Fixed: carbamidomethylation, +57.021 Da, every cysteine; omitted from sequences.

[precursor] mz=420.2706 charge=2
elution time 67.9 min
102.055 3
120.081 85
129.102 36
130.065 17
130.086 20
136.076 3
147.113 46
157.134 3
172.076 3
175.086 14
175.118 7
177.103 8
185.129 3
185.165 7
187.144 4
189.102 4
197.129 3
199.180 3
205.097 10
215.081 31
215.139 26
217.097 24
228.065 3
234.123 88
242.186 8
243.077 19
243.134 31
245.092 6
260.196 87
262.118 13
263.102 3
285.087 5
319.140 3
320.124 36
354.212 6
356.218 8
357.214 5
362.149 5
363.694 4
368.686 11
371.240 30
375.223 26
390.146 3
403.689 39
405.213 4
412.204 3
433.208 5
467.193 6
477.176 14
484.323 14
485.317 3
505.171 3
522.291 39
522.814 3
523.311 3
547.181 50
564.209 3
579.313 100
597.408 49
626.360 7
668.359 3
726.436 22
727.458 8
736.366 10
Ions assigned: 597.41 -> y5, 243.13 -> b2, 371.24 -> y3, 215.14 -> a2, 484.32 -> y4, 356.22 -> b3, 175.12 -> y1, 354.21 -> y3-17, 102.06 -> immonium E
Candidate sequences:
  IELIPVR (probable)
  IEIIPVR (outside chance)
Chemical formula: C39H70N10O10; Precursor error: -1.2 ppm; Matched intensity: 15%; Backbone bonds with an ion: 4 of 6
Likely also present: NFGFDLK (2+, m/z 420.72): 147.11 -> y1, 260.20 -> y2, 262.12 -> b2, 319.14 -> b3, 375.22 -> y3, 522.29 -> y4, 579.31 -> y5

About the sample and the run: Digestion protease: trypsin. Data were collected with HCD fragmentation on Orbitrap Exploris 480.